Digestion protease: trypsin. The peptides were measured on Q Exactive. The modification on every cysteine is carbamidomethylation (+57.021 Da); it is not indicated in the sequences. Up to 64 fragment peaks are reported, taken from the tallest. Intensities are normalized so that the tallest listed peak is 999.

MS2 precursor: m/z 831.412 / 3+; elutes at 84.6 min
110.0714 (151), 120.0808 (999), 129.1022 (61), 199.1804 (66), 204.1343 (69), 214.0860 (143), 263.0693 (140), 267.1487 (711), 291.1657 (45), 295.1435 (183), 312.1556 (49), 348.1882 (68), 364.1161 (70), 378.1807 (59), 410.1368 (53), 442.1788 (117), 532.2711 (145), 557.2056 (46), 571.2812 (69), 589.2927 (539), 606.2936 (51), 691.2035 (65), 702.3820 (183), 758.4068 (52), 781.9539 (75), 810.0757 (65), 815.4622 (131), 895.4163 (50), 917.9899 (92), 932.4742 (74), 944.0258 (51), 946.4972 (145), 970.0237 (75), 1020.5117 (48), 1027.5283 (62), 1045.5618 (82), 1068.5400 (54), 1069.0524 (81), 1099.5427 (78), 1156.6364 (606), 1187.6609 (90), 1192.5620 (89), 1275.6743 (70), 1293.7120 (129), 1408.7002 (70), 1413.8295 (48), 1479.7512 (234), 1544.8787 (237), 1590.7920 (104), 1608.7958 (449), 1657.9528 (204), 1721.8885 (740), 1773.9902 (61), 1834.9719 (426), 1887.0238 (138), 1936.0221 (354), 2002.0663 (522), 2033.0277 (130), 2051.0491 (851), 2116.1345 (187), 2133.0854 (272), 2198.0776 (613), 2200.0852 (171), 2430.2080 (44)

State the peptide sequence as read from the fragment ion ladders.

The precursor sits at m/z 831.412 with charge 3+, so the neutral mass is 2491.214 Da.

y series, read from the C-terminus, beginning at water plus a proton (19.018):
y2 204.1343: +185.1165 = a gap (could be G + K, in either order)
y3 291.1657: +87.0314 = S
y4 348.1882: +57.0225 = G
y6 532.2711: +184.0829 = a gap (could be P + S, in either order)
y7 589.2927: +57.0216 = G
y8 702.3820: +113.0893 = L/I
y9 815.4622: +113.0802 = L/I
y10 946.4972: +131.0350 = M
y12 1156.6364: +210.1392 = a gap (could be L/I + P, in either order)
y? 1479.7512: +323.1148 = a stretch of undetermined residues
y? 1608.7958: +129.0446 = E
y? 1721.8885: +113.0927 = L/I
y? 1834.9719: +113.0834 = L/I
y? 1936.0221: +101.0502 = T
y? 2051.0491: +115.0270 = D
y? 2198.0776: +147.0285 = M(+15.99)
Final y -> MH+: 294.14 = maybe F + F

Start at 1.007 (a proton) and follow the b series from the N-terminus:
b2 295.1435: +294.1362 = maybe F + F
b3 442.1788: +147.0353 = M(+15.99)
b4 557.2056: +115.0268 = D

These singly charged ions give only part of the sequence: [gap 294.1362]M[+15.9949]DTLLE[gap 323.1148][gap 210.1392]MLLG[gap 184.0829]GS[gap 185.1165]. Each L may be isoleucine.

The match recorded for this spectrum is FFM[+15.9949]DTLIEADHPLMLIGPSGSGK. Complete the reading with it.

FF accounts for the 294.1362 gap (calc. 294.137).
ADH accounts for the 323.1148 gap (calc. 323.123).
PL accounts for the 210.1392 gap (calc. 210.137).
PS accounts for the 184.0829 gap (calc. 184.085).
GK accounts for the 185.1165 gap (calc. 185.116).
Total: 2491.213 Da calculated, 2491.214 Da from the precursor.

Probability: 99%
Labelled peaks: 204.1343 -> y2 | 291.1657 -> y3 | 348.1882 -> y4 | 532.2711 -> y6 | 589.2927 -> y7 | 702.3820 -> y8 | 815.4622 -> y9 | 946.4972 -> y10 | 1156.6364 -> y12 | 1479.7512 -> y15 | 1608.7958 -> y16 | 1721.8885 -> y17 | 1834.9719 -> y18 | 917.9899 -> y18++ | 1936.0221 -> y19 | 2051.0491 -> y20 | 2198.0776 -> y21 | 1099.5427 -> y21++ | 295.1435 -> b2 | 442.1788 -> b3 | 557.2056 -> b4 | 129.1022 -> y1-H2O | 571.2812 -> y7-H2O | 1275.6743 -> y13-H2O | 1590.7920 -> y16-H2O | 2033.0277 -> y20-H2O | 378.1807 -> b3-CH4SO | 267.1487 -> a2 | 810.0757 -> precursor-CH4SO+++ | 263.0693 -> internal M[+15.9949]D | 364.1161 -> internal M[+15.9949]DT | 410.1368 -> internal FM[+15.9949]D | 110.0714 -> immonium H | 120.0808 -> immonium F